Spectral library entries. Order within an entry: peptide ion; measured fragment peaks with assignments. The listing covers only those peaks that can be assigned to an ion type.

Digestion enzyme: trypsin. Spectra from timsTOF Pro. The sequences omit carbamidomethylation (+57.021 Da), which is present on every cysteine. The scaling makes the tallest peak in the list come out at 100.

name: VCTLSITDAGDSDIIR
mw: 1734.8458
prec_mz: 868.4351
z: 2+
ms2:
  232.116: 9  # a2
  288.203: 7  # y2
  343.148: 7  # b3-H2O
  361.157: 38  # b3
  401.283: 8  # y3
  446.244: 7  # a4
  456.230: 15  # b4-H2O
  462.205: 5  # CTLS internal
  474.238: 22  # b4
  543.262: 23  # b5-H2O
  561.271: 20  # b5
  603.346: 39  # y5
  656.345: 30  # b6-H2O
  718.371: 17  # y6
  729.883: 10  # y14-H2O++
  757.398: 8  # b7-H2O
  775.396: 65  # b7
  818.896: 19  # y15++
  846.431: 38  # y8
  890.430: 15  # b8
  933.471: 6  # a9
  961.462: 47  # b9
  1044.503: 6  # y10-H2O
  1062.514: 100  # y10
  1175.601: 33  # y11
  1262.635: 28  # y12
  1459.748: 27  # y14-NH3
  1476.749: 14  # y14
  1735.859: 99  # parent
Chance of being right: 99%